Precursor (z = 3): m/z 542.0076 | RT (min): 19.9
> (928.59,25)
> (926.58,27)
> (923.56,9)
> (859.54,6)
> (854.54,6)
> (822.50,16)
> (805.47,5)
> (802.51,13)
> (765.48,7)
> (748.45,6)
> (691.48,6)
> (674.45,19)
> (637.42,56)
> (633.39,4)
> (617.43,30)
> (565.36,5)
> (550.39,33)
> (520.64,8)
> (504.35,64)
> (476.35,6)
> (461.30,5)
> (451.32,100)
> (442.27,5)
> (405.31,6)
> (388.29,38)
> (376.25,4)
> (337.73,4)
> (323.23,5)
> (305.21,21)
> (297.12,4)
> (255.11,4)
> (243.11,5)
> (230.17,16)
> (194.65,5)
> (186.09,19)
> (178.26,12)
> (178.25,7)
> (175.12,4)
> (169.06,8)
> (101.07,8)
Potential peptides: {"K(tmtpro)ALGQGQSVK(tmtpro)": "fairly high", "(tmtpro)-KALGQGQSVK(tmtpro)": "very low"}
Modified residues: a TMTpro tag on K1 and a TMTpro tag on K10; Error: +2.8 ppm; Explained intensity: 67%; Protein: Nicotinamide/nicotinic acid mononucleotide adenylyltransferase 3 (Nmnat3, Q99JR6); Location: 206-215; Precursor neutral mass: 1623.001 Da; Residues whose order the peaks leave open: K1-A2
Assigned peaks, taking the likeliest candidate: y1 = 451.32, y2 = 550.39, y3 = 637.42, y4 = 765.48, y5 = 822.50, b2 = 504.35, b3 = 617.43, b4 = 674.45, b4++ = 337.73, b5 = 802.51, b6 = 859.54, y4-NH3 = 748.45, y5-NH3 = 805.47, a1 = 405.31, a2 = 476.35, internal GQ = 186.09, internal GQG = 243.11, imm(Q) = 101.07, whole tag = 305.21

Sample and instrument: Derived from Mus musculus. Recorded for this sample: material: heart. Protease for the digest: trypsin. The measurements used Orbitrap Fusion Lumos as the mass spectrometer and HCD for fragmentation.